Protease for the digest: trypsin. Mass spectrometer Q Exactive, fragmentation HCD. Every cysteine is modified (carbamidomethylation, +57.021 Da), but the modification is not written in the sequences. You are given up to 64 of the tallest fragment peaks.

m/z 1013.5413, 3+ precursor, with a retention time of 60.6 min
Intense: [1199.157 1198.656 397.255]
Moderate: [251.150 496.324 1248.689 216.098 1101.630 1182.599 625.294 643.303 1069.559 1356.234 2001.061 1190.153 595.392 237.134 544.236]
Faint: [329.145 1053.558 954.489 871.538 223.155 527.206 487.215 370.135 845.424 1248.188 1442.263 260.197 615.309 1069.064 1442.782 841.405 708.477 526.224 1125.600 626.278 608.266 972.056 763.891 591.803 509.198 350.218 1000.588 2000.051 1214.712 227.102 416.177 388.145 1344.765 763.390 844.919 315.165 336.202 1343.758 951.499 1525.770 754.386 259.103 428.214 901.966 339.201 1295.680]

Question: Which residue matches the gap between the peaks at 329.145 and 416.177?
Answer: Subtraction gives 87.032, which matches the residue mass of serine (S) (87.032).

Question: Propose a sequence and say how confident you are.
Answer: GVGDSQVPEIDRTELVELTEYLVVHLK
Match confidence: secure, 99%
Could also be: nothing close

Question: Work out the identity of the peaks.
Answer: 260.20: y2 | 315.17: internal SQV | 329.15: b4 | 336.20: internal VVH | 350.22: internal VHL | 388.15: internal GDSQ | 397.26: y3 | 416.18: b5 | 496.32: y4 | 526.22: b6-H2O | 527.21: b6-NH3 | 544.24: b6 | 595.39: y5 | 615.31: a7 | 625.29: b7-H2O | 626.28: b7-NH3 | 643.30: b7 | 708.48: y6 | 871.54: y7 | 1000.59: y8 | 1101.63: y9 | 1190.15: y20-NH3^2+ | 1198.66: y20^2+ | 1199.16: y20^2+ M+1 | 1214.71: y10 | 1248.19: y21^2+ | 1248.69: y21^2+ M+1 | 1343.76: y11 | 1344.77: y11 M+1

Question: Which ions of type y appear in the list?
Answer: y2, y3, y4, y5, y6, y7, y8, y9, y10, y11, y20 and y21.

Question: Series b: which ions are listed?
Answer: b4, b5, b6 and b7.

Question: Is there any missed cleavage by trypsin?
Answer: 1 missed, following R12.

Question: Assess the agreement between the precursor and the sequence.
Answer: The error is +1.6 ppm, given a calculated m/z of 1013.5397.